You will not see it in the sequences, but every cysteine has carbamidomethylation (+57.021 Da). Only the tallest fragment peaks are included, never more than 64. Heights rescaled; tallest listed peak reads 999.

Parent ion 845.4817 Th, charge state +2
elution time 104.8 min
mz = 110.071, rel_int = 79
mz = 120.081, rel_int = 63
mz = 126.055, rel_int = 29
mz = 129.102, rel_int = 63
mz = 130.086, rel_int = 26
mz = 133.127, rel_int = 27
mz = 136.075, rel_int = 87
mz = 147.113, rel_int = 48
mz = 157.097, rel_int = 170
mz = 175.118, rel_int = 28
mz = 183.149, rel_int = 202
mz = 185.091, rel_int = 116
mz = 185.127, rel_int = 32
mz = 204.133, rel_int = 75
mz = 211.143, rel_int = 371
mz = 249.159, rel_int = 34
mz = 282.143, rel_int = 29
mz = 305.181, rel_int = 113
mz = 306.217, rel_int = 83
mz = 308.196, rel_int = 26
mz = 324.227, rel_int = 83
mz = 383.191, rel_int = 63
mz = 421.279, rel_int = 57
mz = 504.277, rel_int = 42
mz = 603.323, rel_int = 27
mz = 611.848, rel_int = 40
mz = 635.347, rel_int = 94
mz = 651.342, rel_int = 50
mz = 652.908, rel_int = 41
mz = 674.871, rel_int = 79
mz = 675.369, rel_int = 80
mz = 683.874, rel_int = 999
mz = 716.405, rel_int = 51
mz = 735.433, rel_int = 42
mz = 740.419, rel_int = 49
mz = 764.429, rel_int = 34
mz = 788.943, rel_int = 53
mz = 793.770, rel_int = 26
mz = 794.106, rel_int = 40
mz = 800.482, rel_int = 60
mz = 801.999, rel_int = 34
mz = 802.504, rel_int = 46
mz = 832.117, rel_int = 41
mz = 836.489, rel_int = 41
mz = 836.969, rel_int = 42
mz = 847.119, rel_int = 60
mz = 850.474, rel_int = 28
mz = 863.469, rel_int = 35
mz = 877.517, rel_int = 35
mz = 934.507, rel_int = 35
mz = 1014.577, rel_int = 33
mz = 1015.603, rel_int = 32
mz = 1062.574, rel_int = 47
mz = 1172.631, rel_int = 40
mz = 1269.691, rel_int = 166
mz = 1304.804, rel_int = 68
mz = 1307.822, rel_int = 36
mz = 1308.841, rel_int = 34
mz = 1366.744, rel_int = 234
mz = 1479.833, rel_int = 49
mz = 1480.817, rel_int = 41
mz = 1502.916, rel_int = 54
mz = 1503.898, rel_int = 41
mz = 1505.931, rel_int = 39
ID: IPLPPGTHLLFAQTGK - 99%
PTMs: none | Theoretical neutral mass: 1688.9614 Da | Precursor mass error: -7.4 ppm | Protein's organism: Homo sapiens | Order taken from the database: G6-T7, A12-Q13
Labelled peaks: y1 (147.113); y2 (204.133); y3 (305.181); y5 (504.277); y6 (651.342); y7 (764.429); y8 (877.517); y9 (1014.577); y11 (1172.631); y12 (1269.691); y12++ (635.347); y13 (1366.744); y13++ (683.874); y14 (1479.833); y14++ (740.419); y15++ (788.943); b2 (211.143); b3 (324.227); b4 (421.279); y1-H2O (129.102); y1-NH3 (130.086); y13-H2O++ (674.871); y13-NH3++ (675.369); b3-H2O (306.217); a2 (183.149); p-NH3++ (836.969); internal PLP (308.196); internal PPGTHL (603.323); H immonium (110.071); F immonium (120.081)

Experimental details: This sample is of Homo sapiens origin. Recorded for this sample: material: cultured cells; method: SILAC triplex (light, medium, heavy), Q Exactive HCD DDA; mixed cell types: embryonic stem cells, embryonic stem cell-derived MSC, bone marrow-derived MSC; extract: chromatin-bound protein fraction; fraction: 12. Fragmentation technique: HCD.